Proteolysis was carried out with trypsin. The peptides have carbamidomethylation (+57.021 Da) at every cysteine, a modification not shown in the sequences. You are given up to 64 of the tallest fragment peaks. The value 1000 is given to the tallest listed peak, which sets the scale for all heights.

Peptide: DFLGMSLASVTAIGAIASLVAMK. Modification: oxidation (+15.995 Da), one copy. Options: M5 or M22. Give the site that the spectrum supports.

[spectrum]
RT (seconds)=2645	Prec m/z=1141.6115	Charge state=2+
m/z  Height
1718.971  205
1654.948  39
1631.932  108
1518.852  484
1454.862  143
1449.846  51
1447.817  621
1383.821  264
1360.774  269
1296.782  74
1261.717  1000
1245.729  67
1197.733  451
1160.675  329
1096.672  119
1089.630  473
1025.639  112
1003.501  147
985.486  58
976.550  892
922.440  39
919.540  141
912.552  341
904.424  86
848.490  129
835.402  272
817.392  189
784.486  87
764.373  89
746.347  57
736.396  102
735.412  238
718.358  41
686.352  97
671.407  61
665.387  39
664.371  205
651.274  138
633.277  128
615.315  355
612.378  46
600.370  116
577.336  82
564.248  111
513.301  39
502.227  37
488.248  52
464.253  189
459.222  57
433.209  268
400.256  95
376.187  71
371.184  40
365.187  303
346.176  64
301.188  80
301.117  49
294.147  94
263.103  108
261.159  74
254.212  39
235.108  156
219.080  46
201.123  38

The answer is M22, corresponding to DFLGMSLASVTAIGAIASLVAM[+15.9949]K. The observation of y10 at 976.550, y13 at 1261.717 and y15 at 1447.817 is consistent with M22 and inconsistent with M5.

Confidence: 0.99
Identified fragments: 294.147 [y2 +M[+15.9949]K]; 365.187 [y3 +A]; 464.253 [y4 +V]; 577.336 [y5 +L]; 664.371 [y6 +S]; 735.412 [y7 +A]; 848.490 [y8 +I]; 919.540 [y9 +A]; 976.550 [y10 +G]; 1089.630 [y11 +I]; 1160.675 [y12 +A]; 1261.717 [y13 +T]; 1360.774 [y14 +V]; 1447.817 [y15 +S]; 1518.852 [y16 +A]; 1631.932 [y17 +L]; 1718.971 [y18 +S]; 263.103 [b2 +DF]; 376.187 [b3 +L]; 433.209 [b4 +G]; 564.248 [b5 +M]; 651.274 [b6 +S]; 764.373 [b7 +L]; 835.402 [b8 +A]; 922.440 [b9 +S]; 301.188 [y3-CH4SO]; 400.256 [y4-CH4SO]; 600.370 [y6-CH4SO]; 671.407 [y7-CH4SO]; 912.552 [y10-CH4SO]; 1025.639 [y11-CH4SO]; 1096.672 [y12-CH4SO]; 1296.782 [y14-CH4SO]; 1383.821 [y15-CH4SO]; 1454.862 [y16-CH4SO]; 633.277 [b6-H2O]; 746.347 [b7-H2O]; 817.392 [b8-H2O]; 904.424 [b9-H2O]; 1003.501 [b10-H2O]; 235.108 [a2]; 201.123 [int. SL]; 219.080 [int. MS]; 261.159 [int. FL]